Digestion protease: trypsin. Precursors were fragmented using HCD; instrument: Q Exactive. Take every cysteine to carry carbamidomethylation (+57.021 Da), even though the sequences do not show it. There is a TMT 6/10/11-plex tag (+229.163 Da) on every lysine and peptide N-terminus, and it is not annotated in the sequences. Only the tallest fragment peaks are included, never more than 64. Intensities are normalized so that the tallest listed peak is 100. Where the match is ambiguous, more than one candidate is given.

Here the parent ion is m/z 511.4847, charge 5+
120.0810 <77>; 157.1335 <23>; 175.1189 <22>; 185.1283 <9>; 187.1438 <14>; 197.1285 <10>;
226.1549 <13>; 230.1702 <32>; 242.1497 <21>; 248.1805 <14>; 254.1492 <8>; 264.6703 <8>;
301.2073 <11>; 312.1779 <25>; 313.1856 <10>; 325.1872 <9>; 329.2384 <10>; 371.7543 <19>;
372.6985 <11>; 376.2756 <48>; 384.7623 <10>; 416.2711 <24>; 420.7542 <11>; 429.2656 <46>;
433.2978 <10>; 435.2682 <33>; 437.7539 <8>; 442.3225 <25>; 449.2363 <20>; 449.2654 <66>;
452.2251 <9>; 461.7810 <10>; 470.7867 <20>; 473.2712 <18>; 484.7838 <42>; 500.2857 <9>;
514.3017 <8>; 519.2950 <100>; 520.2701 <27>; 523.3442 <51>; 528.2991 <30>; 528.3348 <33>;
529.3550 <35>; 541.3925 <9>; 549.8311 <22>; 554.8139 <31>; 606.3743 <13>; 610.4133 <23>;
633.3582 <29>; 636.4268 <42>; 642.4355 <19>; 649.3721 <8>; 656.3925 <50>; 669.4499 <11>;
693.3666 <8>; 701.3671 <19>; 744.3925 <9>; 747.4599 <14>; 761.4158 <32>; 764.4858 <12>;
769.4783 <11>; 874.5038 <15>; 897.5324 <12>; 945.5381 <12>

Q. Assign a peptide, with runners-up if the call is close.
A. SVLIM[Oxidation]DGASAFGTIAIQLAHHR - strong

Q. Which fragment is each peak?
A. 120.08 = Imm-F, 175.12 = y1, 230.17 = cleaved tag, 312.18 = y2, 313.19 = int. AIQ, 372.70 = y6-NH3^2, 416.27 = b2, 437.75 = y7^2, 449.24 = y3, 473.27 = y8^2, 520.27 = y4, 529.36 = b3, 633.36 = y5, 642.44 = b4, 744.39 = y6-NH3, 761.42 = y6, 874.50 = y7, 945.54 = y8
Likely also present: AQVQLQLFK/3 at m/z 511.66, with 376.28 = y1, 429.27 = b2, 523.34 = y2, 528.33 = b3, 636.43 = y3, 656.39 = b4, 764.49 = y4, 769.48 = b5, 897.53 = b6